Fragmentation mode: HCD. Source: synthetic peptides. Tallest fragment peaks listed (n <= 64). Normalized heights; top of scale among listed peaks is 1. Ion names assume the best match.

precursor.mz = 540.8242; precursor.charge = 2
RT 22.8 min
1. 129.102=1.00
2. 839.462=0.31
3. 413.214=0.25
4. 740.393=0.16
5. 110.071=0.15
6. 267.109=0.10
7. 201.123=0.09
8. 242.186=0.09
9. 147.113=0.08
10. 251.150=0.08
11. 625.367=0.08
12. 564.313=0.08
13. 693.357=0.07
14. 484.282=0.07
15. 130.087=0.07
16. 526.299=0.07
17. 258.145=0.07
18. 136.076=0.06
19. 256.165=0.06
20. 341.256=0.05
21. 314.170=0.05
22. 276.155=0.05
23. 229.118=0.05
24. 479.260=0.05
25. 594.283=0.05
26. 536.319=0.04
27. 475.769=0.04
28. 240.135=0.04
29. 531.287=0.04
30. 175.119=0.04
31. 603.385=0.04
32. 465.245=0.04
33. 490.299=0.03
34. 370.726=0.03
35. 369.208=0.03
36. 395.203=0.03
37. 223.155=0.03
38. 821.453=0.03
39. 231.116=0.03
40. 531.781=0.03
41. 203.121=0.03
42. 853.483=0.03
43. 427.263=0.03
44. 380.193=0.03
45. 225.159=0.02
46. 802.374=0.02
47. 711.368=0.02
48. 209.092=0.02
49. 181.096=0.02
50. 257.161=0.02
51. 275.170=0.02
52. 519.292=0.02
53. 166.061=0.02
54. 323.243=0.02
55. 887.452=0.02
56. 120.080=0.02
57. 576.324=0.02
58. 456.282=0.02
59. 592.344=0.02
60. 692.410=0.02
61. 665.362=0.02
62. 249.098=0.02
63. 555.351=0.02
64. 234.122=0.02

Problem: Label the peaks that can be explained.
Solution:
110.07 → imm H
129.10 → y1-H2O
130.09 → y1-NH3
147.11 → y1
225.16 → b2-NH3
242.19 → b2
258.15 → y2-H2O
276.16 → y2
314.17 → internal VDV
323.24 → b3-H2O
341.26 → b3
380.19 → internal IHE
395.20 → y3-H2O
413.21 → y3
456.28 → b4
465.25 → internal DVIH
475.77 → y8-NH3++
484.28 → y8++
526.30 → y4
555.35 → b5
625.37 → y5
740.39 → y6
821.45 → y7-H2O
839.46 → y7

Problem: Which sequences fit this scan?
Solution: LKVDVIHEK, very high, 99%
Probable co-eluting peptide: DIIHLSKQK, 2+, precursor 541.32. Ions: b2 229.12, y2 275.17, b4 479.26, y4 490.30, b5 592.34, y5 603.39